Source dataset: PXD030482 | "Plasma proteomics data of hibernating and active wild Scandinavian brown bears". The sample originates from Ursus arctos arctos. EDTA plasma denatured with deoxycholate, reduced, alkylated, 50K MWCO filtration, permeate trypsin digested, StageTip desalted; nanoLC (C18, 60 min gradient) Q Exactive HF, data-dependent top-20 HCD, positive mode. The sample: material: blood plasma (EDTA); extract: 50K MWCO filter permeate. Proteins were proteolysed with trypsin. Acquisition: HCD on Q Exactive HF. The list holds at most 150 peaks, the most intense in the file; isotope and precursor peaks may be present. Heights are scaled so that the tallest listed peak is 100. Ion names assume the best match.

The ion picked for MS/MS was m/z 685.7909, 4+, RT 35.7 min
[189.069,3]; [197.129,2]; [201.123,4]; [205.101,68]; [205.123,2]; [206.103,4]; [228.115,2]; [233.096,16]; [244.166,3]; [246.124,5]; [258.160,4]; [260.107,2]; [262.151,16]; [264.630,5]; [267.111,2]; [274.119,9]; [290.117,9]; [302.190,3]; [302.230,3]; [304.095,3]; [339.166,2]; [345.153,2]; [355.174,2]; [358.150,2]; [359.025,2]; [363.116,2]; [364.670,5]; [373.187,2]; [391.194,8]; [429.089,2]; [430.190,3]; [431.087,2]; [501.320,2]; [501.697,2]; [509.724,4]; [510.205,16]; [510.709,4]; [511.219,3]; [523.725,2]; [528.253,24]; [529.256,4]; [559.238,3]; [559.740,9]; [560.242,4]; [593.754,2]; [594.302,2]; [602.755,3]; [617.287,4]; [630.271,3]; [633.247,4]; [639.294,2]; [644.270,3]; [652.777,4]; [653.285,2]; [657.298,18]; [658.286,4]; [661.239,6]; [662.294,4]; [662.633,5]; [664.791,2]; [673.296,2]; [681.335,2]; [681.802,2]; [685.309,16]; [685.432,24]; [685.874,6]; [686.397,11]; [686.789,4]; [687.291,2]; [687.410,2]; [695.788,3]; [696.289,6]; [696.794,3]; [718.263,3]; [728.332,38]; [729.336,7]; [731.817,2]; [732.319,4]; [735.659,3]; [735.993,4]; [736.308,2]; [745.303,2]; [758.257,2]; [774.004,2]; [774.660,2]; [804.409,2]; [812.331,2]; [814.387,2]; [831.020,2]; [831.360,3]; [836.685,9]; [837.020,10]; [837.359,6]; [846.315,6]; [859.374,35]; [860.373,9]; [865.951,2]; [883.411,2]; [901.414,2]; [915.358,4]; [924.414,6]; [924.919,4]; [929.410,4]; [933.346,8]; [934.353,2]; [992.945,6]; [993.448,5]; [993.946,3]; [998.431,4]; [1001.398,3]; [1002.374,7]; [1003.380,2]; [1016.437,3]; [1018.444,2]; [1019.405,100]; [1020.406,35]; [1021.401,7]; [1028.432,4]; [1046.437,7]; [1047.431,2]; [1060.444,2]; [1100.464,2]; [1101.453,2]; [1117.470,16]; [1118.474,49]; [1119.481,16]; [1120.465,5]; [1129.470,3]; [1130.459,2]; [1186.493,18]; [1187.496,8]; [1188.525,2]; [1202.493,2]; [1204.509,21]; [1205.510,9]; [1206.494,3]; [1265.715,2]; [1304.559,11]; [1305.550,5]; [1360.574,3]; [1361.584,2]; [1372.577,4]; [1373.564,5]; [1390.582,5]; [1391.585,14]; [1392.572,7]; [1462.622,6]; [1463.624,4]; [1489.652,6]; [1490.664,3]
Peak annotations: y2 +SR 262.15, y3 +E 391.19, y4 +H 528.25, y4^2+ 264.63, y5 +E 657.30, y6 +A 728.33, y6^2+ 364.67, y7 +M 859.37, y7^2+ 430.19, y8 +C(cam) 1019.41, y8^2+ 510.21, y9 +V 1118.47, y9^2+ 559.74, y10 +W 1304.56, y10^2+ 652.78, y11 +S 1391.59, y12 +A 1462.62, y12^2+ 731.82, y16^2+ 924.41, y17^2+ +H 992.95, y17^3+ 662.29, y19^3+ +GY 735.66, y20^3+ +D 774.00, y22^3+ +GM 836.69, b2 +TM 233.10, b3 +G 290.12, y3-H2O 373.19, y8-H2O 1001.40, y8-NH3 1002.37, y8-NH3^2+ 501.70, y9-H2O 1100.46, y9-NH3 1101.45, y10-NH3^2+ 644.27, y11-H2O 1373.56, a2 205.10, int. MG 189.07, int. SL 201.12, int. SW-CO 246.12, int. VC(cam) 260.11, int. EH 267.11, int. SW 274.12, int. GMD 304.10, int. GYH 358.15, int. C(cam)MA 363.12, a2 M+1 206.10, y8^2+ M+1 510.71, y4 M+1 529.26, y9^2+ M+1 560.24, y17^3+ M+1 662.63, y6 M+1 729.34, y12^2+ M+1 732.32, y19^3+ M+1 735.99, y22^3+ M+1 837.02, y22^3+ M+2 837.36, y7 M+1 860.37, y16^2+ M+1 924.92, y17^2+ M+1 993.45, y17^2+ M+2 993.95, y8-NH3 M+1 1003.38, y8 M+1 1020.41, y8 M+2 1021.40, y9 M+1 1119.48, y12 M+1 1463.62
Candidates:
- TMGMDGYHGQSLASWVC(cam)MAEHESR (prob. 99%)
Share of listed intensity explained: 65%; Stretches of unproven order: T1-M2, G6-Y7, G9-L12, S23-R24